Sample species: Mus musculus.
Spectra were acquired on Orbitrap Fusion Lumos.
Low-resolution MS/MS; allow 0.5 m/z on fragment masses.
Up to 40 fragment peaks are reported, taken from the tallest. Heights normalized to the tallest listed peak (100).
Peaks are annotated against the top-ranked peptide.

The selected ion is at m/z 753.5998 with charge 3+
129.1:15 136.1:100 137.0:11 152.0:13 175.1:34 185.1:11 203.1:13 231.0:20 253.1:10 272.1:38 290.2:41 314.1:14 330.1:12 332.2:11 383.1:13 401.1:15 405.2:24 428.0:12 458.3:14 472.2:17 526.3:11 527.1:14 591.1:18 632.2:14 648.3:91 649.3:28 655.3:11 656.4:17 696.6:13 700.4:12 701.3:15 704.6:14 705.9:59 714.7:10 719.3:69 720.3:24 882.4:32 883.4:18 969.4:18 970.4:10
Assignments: 175.1 = y1 +R, 290.2 = y2 +D, 405.2 = y3 +D, 591.1 = y5 +AD, 719.3 = y7 +AG, 882.4 = y8 +Y, 969.4 = y9 +S, 231.0 = b2 +DD, 332.2 = b3 +T, 701.3 = y7-H2O, 656.4 = y13-H3PO4²⁺, 314.1 = b3-H2O, 401.1 = b4-H2O, 472.2 = b5-H2O, 203.1 = a2 or y3²⁺, 648.3 = y6 or b7, 136.1 = Y immonium, 720.3 = y7+i, 883.4 = y8+i, 970.4 = y9+i
Sequence: DDTSAASSDSDS(+79.97)ASYAGADDDR (confidence 0.30); else DDTSAASSDS(+79.97)DSASYAGADDDR (confidence 0.20); else DDTSAASS(+79.97)DSDSASYAGADDDR (confidence 0.15); else DDTS(+79.97)AASSDSDSASYAGADDDR (confidence 0.15)
Precursor neutral mass: 2257.778 Da